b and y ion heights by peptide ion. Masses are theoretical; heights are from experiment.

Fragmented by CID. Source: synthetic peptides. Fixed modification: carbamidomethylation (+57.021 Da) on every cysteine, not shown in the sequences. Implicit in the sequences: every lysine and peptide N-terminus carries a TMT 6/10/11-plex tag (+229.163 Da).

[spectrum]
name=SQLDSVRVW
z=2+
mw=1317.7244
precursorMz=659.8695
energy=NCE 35
mass=205.097;height=100 = y1
mass=304.166;height=300 = y2
mass=317.202;height=700 = b1
mass=381.201;height=100 = y6++
mass=445.261;height=1000 = b2
mass=460.267;height=800 = y3
mass=501.772;height=100 = y8++
mass=508.290;height=7402 = b7++
mass=557.825;height=3101 = b8++
mass=558.345;height=2200 = b3
mass=559.335;height=500 = y4
mass=646.367;height=10000 = y5
mass=673.372;height=9902 = b4
mass=760.404;height=1200 = b5
mass=761.394;height=1200 = y6
mass=859.472;height=900 = b6
mass=874.478;height=700 = y7
mass=1002.537;height=700 = y8

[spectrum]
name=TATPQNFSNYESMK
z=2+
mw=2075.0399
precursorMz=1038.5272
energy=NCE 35
mass=331.218;height=1200 = b1
mass=376.276;height=1700 = y1
mass=402.255;height=3401 = b2
mass=503.303;height=6499 = b3
mass=507.316;height=1300 = y2
mass=594.348;height=4900 = y3
mass=617.802;height=200 = y8++
mass=723.391;height=2200 = y4
mass=728.414;height=1500 = b5
mass=787.380;height=1400 = y11++
mass=837.903;height=500 = y12++
mass=842.457;height=1801 = b6
mass=886.454;height=2600 = y5
mass=989.525;height=1899 = b7
mass=1000.497;height=1600 = y6
mass=1076.557;height=700 = b8
mass=1087.529;height=3999 = y7
mass=1190.600;height=1100 = b9
mass=1234.598;height=2400 = y8
mass=1348.641;height=2100 = y9
mass=1353.664;height=1000 = b10
mass=1476.699;height=400 = y10
mass=1482.706;height=2000 = b11
mass=1569.738;height=400 = b12
mass=1573.752;height=10000 = y11
mass=1674.799;height=1600 = y12
mass=1700.779;height=500 = b13
mass=1745.837;height=800 = y13

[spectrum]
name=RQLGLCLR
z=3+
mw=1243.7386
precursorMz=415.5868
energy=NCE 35
mass=175.119;height=1801 = y1
mass=193.639;height=1300 = b1++
mass=224.620;height=300 = y3++
mass=257.669;height=1700 = b2++
mass=281.163;height=400 = y4++
mass=288.203;height=1100 = y2
mass=309.673;height=100 = y5++
mass=314.211;height=400 = b3++
mass=342.721;height=1000 = b4++
mass=366.215;height=200 = y6++
mass=386.271;height=1500 = b1
mass=399.263;height=2300 = b5++
mass=448.234;height=5000 = y3
mass=479.279;height=10000 = b6++
mass=514.330;height=200 = b2
mass=535.821;height=4600 = b7++
mass=561.318;height=2500 = y4
mass=618.339;height=5298 = y5
mass=731.423;height=1300 = y6
mass=797.519;height=200 = b5
mass=859.482;height=500 = y7

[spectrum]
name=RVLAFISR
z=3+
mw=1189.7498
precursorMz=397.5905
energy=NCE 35
mass=175.119;height=2900 = y1
mass=188.121;height=200 = y3++
mass=193.639;height=2300 = b1++
mass=243.174;height=1300 = b2++
mass=261.655;height=700 = y4++
mass=262.151;height=3301 = y2
mass=297.174;height=100 = y5++
mass=299.716;height=1200 = b3++
mass=335.234;height=2100 = b4++
mass=375.235;height=6201 = y3
mass=386.271;height=1700 = b1
mass=408.768;height=5400 = b5++
mass=465.310;height=8599 = b6++
mass=485.340;height=100 = b2
mass=508.826;height=10000 = b7++
mass=522.303;height=7700 = y4
mass=593.341;height=5000 = y5
mass=598.424;height=300 = b3
mass=669.461;height=400 = b4
mass=706.425;height=1300 = y6
mass=805.493;height=600 = y7
mass=816.529;height=1100 = b5
mass=929.613;height=100 = b6

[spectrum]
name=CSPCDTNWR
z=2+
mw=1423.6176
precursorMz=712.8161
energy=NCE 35
mass=361.198;height=300 = y2
mass=390.201;height=1500 = b1
mass=475.241;height=200 = y3
mass=477.233;height=1600 = b2
mass=576.289;height=10000 = y4
mass=691.316;height=600 = y5
mass=734.316;height=500 = b4
mass=849.343;height=9702 = b5
mass=851.346;height=200 = y6
mass=948.399;height=2200 = y7
mass=950.391;height=500 = b6
mass=1035.431;height=1801 = y8
mass=1064.434;height=1500 = b7
mass=1250.513;height=600 = b8

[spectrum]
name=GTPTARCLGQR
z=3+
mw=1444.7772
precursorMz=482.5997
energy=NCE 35
mass=175.119;height=2000 = y1
mass=237.145;height=100 = y4++
mass=287.192;height=300 = b1
mass=303.178;height=400 = y2
mass=317.160;height=400 = y5++
mass=360.199;height=3401 = y3
mass=388.239;height=3000 = b2
mass=395.211;height=300 = y6++
mass=407.243;height=3301 = b6++
mass=430.730;height=700 = y7++
mass=487.258;height=1000 = b7++
mass=529.780;height=3201 = y9++
mass=543.800;height=2700 = b8++
mass=572.311;height=3601 = b9++
mass=580.304;height=200 = y10++
mass=586.340;height=2000 = b4
mass=633.314;height=3601 = y5
mass=636.340;height=10000 = b10++
mass=657.377;height=1300 = b5
mass=789.415;height=100 = y6
mass=1143.614;height=100 = b9

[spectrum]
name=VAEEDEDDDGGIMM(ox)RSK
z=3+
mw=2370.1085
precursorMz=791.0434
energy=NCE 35
mass=376.276;height=1428 = y1
mass=529.318;height=1428 = b3
mass=562.810;height=8569 = y8++
mass=620.323;height=5713 = y9++
mass=677.836;height=4285 = y10++
mass=735.350;height=1428 = y11++
mass=773.388;height=10000 = b5
mass=799.871;height=1428 = y12++
mass=1017.457;height=4285 = b7
mass=1021.946;height=1428 = y16++
mass=1132.484;height=4285 = b8
mass=1247.511;height=8569 = b9

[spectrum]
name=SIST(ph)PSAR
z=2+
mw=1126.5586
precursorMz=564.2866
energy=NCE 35
mass=175.119;height=300 = y1
mass=246.156;height=200 = y2
mass=317.202;height=100 = b1
mass=430.241;height=10000 = y4
mass=517.318;height=300 = b3
mass=698.287;height=400 = y6
mass=953.454;height=200 = b7

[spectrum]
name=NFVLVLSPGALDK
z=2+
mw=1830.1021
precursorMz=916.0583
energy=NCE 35
mass=344.213;height=800 = b1
mass=376.276;height=3501 = y1
mass=491.303;height=2900 = y2
mass=590.350;height=4099 = b3
mass=604.387;height=600 = y3
mass=675.424;height=700 = y4
mass=703.434;height=5801 = b4
mass=732.445;height=1899 = y5
mass=802.502;height=10000 = b5
mass=829.498;height=8599 = y6
mass=1002.619;height=5601 = b7
mass=1029.614;height=5400 = y8
mass=1128.683;height=2800 = y9
mass=1156.693;height=100 = b9
mass=1227.730;height=300 = b10
mass=1241.767;height=3000 = y10
mass=1340.835;height=1200 = y11
mass=1455.841;height=1899 = b12
mass=1487.903;height=400 = y12

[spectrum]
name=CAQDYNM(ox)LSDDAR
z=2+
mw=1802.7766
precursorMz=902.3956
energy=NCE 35
mass=361.183;height=1600 = y3
mass=390.201;height=1000 = b1
mass=461.238;height=600 = b2
mass=476.210;height=200 = y4
mass=563.242;height=500 = y5
mass=589.297;height=1100 = b3
mass=676.326;height=500 = y6
mass=704.323;height=10000 = b4
mass=823.361;height=300 = y7
mass=867.387;height=1100 = b5
mass=937.404;height=400 = y8
mass=981.430;height=900 = b6
mass=1100.468;height=4800 = y9
mass=1128.465;height=600 = b7
mass=1215.495;height=500 = y10
mass=1241.549;height=600 = b8
mass=1328.581;height=400 = b9
mass=1343.553;height=400 = y11
mass=1414.590;height=700 = y12
mass=1443.608;height=1700 = b10
mass=1558.635;height=4500 = b11
mass=1629.672;height=500 = b12

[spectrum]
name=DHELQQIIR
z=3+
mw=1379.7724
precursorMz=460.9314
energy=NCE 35
mass=175.119;height=1600 = y1
mass=241.632;height=2400 = b2++
mass=265.176;height=100 = y4++
mass=288.203;height=2600 = y2
mass=306.153;height=9702 = b3++
mass=329.206;height=600 = y5++
mass=345.197;height=1500 = b1
mass=362.695;height=7500 = b4++
mass=385.748;height=1300 = y6++
mass=401.287;height=3799 = y3
mass=426.724;height=9600 = b5++
mass=450.269;height=400 = y7++
mass=482.256;height=7798 = b2
mass=490.754;height=6499 = b6++
mass=518.799;height=900 = y8++
mass=529.346;height=9902 = y4
mass=547.296;height=2000 = b7++
mass=603.838;height=1200 = b8++
mass=611.299;height=5200 = b3
mass=657.404;height=10000 = y5
mass=724.383;height=3000 = b4
mass=770.488;height=2800 = y6
mass=852.441;height=600 = b5
mass=899.531;height=300 = y7

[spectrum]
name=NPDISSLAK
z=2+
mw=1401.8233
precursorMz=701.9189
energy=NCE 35
mass=324.218;height=100 = y4++
mass=344.213;height=4900 = b1
mass=367.734;height=100 = y5++
mass=376.276;height=4399 = y1
mass=424.276;height=100 = y6++
mass=441.266;height=800 = b2
mass=447.313;height=1700 = y2
mass=481.790;height=200 = y7++
mass=530.316;height=500 = y8++
mass=556.293;height=10000 = b3
mass=560.397;height=1300 = y3
mass=647.429;height=2900 = y4
mass=669.377;height=6001 = b4
mass=734.461;height=3000 = y5
mass=756.409;height=1300 = b5
mass=843.441;height=600 = b6
mass=847.545;height=8901 = y6
mass=956.525;height=1000 = b7
mass=962.572;height=500 = y7
mass=1027.562;height=1600 = b8
mass=1059.625;height=8101 = y8

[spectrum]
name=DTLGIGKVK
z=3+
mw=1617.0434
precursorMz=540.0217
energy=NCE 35
mass=345.197;height=3171 = b1
mass=376.276;height=2927 = y1
mass=416.805;height=732 = y3++
mass=445.315;height=3901 = y4++
mass=446.245;height=1951 = b2
mass=475.344;height=1951 = y2
mass=501.857;height=1219 = y5++
mass=530.368;height=3660 = y6++
mass=559.329;height=1951 = b3
mass=572.361;height=4146 = b7++
mass=586.910;height=1708 = y7++
mass=616.350;height=1951 = b4
mass=621.895;height=2927 = b8++
mass=637.434;height=10000 = y8++
mass=729.434;height=1951 = b5
mass=786.456;height=488 = b6
mass=889.624;height=975 = y4
mass=1059.729;height=244 = y6

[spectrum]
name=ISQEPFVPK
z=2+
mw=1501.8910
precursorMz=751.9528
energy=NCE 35
mass=343.254;height=1100 = b1
mass=376.276;height=2200 = y1
mass=430.286;height=700 = b2
mass=473.328;height=10000 = y2
mass=537.313;height=400 = y7++
mass=558.345;height=1400 = b3
mass=572.397;height=800 = y3
mass=687.387;height=8101 = b4
mass=719.465;height=2100 = y4
mass=784.440;height=300 = b5
mass=816.518;height=5898 = y5
mass=931.509;height=2100 = b6
mass=945.561;height=600 = y6
mass=1030.577;height=6899 = b7
mass=1073.619;height=400 = y7
mass=1127.630;height=900 = b8
mass=1160.651;height=1600 = y8